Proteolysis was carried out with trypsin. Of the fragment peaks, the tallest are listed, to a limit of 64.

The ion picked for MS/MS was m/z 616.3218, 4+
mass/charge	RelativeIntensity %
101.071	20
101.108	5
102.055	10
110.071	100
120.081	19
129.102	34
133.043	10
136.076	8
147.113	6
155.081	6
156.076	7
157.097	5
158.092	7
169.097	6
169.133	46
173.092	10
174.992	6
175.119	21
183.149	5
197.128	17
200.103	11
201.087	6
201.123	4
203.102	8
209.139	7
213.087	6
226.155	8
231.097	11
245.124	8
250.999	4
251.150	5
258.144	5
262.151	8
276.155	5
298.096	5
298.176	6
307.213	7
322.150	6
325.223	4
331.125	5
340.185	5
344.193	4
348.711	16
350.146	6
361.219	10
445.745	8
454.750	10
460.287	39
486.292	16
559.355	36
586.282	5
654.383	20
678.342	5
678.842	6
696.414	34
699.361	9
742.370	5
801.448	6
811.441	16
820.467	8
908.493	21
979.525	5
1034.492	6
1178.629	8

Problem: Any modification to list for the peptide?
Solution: Yes; carbamidomethylation on C9 and deamidation on N16.

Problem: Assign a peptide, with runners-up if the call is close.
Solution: KPVTEFATC(cam)HLAQAPN(deam)HVVVSR, firm, 99%

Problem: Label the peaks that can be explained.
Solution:
101.071  Q immonium
101.108  a1
102.055  E immonium
110.071  H immonium
120.081  F immonium
133.043  C(cam) immonium
155.081  internal-AT-H2O
158.092  y1-NH3
169.097  internal-AP
169.133  internal-PV-CO
173.092  internal-AT
175.119  y1
197.128  internal-PV
200.103  internal-AQ
201.123  internal-VT
203.102  internal-TE-CO
213.087  internal-PN(deam)
226.155  b2
231.097  internal-TE
245.124  y2-NH3
251.150  internal-HL
262.151  y2
298.096  internal-C(cam)H
298.176  internal-PVT
307.213  b3-H2O
325.223  b3
344.193  y3-NH3
348.711  y6++
350.146  internal-PN(deam)H
361.219  y3
445.745  y8-H2O++
454.750  y8++
460.287  y4
559.355  y5
586.282  b10++
678.342  b12++
678.842  b12++ isotope
696.414  y6
742.370  b13++
811.441  y7
908.493  y8
979.525  y9
1034.492  b9
1178.629  y11

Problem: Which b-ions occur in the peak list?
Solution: b2, b3, b9, b10, b12 and b13.